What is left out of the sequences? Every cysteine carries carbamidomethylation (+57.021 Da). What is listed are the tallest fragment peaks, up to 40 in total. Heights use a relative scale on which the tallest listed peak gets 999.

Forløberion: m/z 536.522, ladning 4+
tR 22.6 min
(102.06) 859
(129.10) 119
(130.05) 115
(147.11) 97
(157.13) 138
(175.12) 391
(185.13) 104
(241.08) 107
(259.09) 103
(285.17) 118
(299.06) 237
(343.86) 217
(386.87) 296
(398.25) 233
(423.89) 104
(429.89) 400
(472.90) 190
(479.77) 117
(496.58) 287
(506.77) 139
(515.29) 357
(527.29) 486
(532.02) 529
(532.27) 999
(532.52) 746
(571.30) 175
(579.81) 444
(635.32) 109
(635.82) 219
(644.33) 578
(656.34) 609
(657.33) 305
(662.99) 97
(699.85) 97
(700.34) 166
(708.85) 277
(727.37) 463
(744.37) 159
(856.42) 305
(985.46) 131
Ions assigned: 175.12 y1, 479.77 y8^2+, 515.29 y9^2+, 343.86 y9^3+, 579.81 y10^2+, 386.87 y10^3+, 644.33 y11^2+, 429.89 y11^3+, 708.85 y12^2+, 472.90 y12^3+, 744.37 y13^2+, 496.58 y13^3+, 662.99 y17^3+, 285.17 b2, 398.25 b3, 527.29 b4, 656.34 b5, 727.37 b6, 856.42 b7, 985.46 b8, 506.77 y9-17^2+, 571.30 y10-17^2+, 635.32 y11-18^2+, 635.82 y11-17^2+, 699.85 y12-18^2+, 700.34 y12-17^2+, 532.02 precursor-18^4+, 532.27 precursor-17^4+, 241.08 int(EE-18), 259.09 int(EE), 102.06 imm E, 532.52 precursor-17^4+ isotope
Candidate: RQLEEAEEEAQRANASRR
How sure: almost certain
PTMs: none
Formula: C84H143N33O33
Backbone bonds with an ion: 11 of 17
Taxon: Homo sapiens
Order not shown by the fragments: Q11-R17

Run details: The sample derives from Homo sapiens. Sample details: strain: HUVEC; material: endothelial cell lysate immunoprecipitate; method: nanoLC-MS/MS Q Exactive, label-free DDA. Protease for the digest: trypsin. Fragmentation type: HCD.